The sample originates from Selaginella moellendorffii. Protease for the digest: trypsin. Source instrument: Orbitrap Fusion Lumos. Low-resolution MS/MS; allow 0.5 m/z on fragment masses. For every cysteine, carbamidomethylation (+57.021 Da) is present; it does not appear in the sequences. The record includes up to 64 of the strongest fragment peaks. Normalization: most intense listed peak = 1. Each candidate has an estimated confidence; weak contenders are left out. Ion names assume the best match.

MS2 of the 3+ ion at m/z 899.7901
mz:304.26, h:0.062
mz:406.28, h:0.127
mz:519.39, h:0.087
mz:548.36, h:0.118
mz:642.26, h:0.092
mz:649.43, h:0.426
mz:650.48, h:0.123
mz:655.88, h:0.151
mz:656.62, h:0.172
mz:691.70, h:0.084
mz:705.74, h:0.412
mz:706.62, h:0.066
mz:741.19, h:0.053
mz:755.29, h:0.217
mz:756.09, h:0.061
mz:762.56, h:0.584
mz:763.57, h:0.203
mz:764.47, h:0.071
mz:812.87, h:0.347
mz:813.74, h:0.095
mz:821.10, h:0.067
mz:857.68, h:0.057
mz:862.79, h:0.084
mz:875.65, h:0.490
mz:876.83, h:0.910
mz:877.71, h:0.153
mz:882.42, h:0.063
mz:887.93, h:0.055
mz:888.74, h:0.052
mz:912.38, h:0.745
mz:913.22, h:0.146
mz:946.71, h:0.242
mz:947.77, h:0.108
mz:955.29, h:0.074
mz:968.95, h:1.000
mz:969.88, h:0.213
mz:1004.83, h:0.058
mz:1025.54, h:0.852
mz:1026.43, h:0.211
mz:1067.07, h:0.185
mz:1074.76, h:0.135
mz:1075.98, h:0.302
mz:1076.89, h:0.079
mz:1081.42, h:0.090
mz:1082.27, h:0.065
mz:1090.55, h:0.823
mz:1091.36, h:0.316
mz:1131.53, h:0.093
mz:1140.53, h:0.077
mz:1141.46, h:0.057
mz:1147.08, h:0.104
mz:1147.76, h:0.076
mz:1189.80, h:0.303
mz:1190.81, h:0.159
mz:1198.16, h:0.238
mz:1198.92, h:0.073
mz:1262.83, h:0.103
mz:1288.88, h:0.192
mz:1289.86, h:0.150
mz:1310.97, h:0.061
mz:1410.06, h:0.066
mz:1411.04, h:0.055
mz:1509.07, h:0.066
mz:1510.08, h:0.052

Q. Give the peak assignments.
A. y2 = 304.26; b3 = 406.28; b4 = 519.39; y4 = 548.36; y5 = 649.43; y5 M+1 = 650.48; b11(2+) = 655.88; b12(2+) = 705.74; b13(2+) = 755.29; y6 = 762.56; y6 M+1 = 763.57; b14(2+) = 812.87; y7-18 = 857.68; y7 = 875.65; b15(2+) = 876.83; b16(2+) = 912.38; y8 = 946.71; y8 M+1 = 947.77; b17(2+) = 968.95; b18(2+) = 1025.54; y9 = 1074.76; b19(2+) = 1075.98; y19-18(2+) = 1081.42; b20-18(2+) = 1131.53; b20(2+) = 1140.53; y20(2+) = 1147.08; b10 = 1147.76; y10 = 1189.80; y10 M+1 = 1190.81; y11 = 1288.88; y11 M+1 = 1289.86; b11 = 1310.97; b12 = 1410.06; b12 M+1 = 1411.04; b13 = 1509.07; b13 M+1 = 1510.08

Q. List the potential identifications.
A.
- [+42.0106]-SYLLPHLHSGYVVDQAILTEDER [99%]

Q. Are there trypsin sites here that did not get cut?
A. It has none.